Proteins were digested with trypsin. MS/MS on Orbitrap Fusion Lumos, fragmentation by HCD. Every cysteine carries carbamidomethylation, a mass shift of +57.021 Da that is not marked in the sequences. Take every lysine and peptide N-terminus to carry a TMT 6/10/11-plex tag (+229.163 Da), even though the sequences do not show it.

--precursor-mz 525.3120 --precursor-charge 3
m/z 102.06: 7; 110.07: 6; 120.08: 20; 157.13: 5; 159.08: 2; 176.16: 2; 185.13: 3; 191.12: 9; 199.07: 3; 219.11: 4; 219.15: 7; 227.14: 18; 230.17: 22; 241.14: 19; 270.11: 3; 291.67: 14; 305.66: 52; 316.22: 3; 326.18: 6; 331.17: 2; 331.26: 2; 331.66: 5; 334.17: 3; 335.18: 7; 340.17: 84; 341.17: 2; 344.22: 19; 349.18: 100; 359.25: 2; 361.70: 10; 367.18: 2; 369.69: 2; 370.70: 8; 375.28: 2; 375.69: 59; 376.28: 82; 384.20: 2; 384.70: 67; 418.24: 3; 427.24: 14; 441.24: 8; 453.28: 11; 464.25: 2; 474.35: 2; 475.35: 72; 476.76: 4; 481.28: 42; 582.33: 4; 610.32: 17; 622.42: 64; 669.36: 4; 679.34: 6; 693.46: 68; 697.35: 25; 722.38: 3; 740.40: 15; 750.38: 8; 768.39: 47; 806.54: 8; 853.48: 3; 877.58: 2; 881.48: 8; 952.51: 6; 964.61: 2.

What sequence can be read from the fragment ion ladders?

The 3+ precursor ion, m/z 525.3120, has neutral mass 1572.914 Da.

y ions: C-terminus first, starting mass water plus a proton (19.018):
y1 376.28: +357.26 = K(+229.16)
y2 475.35: +99.07 = V
y3 622.42: +147.07 = F
y4 693.46: +71.04 = A
y5 806.54: +113.08 = L/I
y6 877.58: +71.04 = A
y7 964.61: +87.03 = S
Interval from the last y ion to the full peptide (MH+): 609.31 = a gap that this step does not resolve

Beginning at a proton (1.007), read the b ions from the N-terminus:
b1 344.22: +343.21 = N with the terminal +229.16
b2 481.28: +137.06 = H
b3 610.32: +129.04 = E
b4 697.35: +87.03 = S
b5 768.39: +71.04 = A
b6 881.48: +113.09 = L/I
b7 952.51: +71.03 = A
Last b ion to whole peptide (MH+, less water): 603.40 = a gap that this step does not resolve

The peptide that matches is NHESAIAFVK, with a calculated mass of 1572.903 Da. Caveat: nothing in these steps tells L from I.

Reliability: near certain, 99%
Fragment matches:
ion	m/z
y1 +K	376.28
y2 +V	475.35
y3 +F	622.42
y4 +A	693.46
y5 +I	806.54
y6 +A	877.58
y7 +S	964.61
b1 +N	344.22
b2 +H	481.28
b2++	241.14
b3 +E	610.32
b3++	305.66
b4 +S	697.35
b4++	349.18
b5 +A	768.39
b5++	384.70
b6 +I	881.48
b6++	441.24
b7 +A	952.51
b7++	476.76
y1-NH3	359.25
b2-NH3	464.25
b4-H2O	679.34
b4-H2O++	340.17
b5-H2O	750.38
b5-H2O++	375.69
a1	316.22
a2	453.28
a3	582.33
a4	669.36
a5	740.40
a6	853.48
internal AI-CO	157.13
internal SA	159.08
internal AI	185.13
internal AF-CO	191.12
internal AF	219.11
imm. E	102.06
imm. H	110.07
imm. F	120.08
cleaved tag	230.17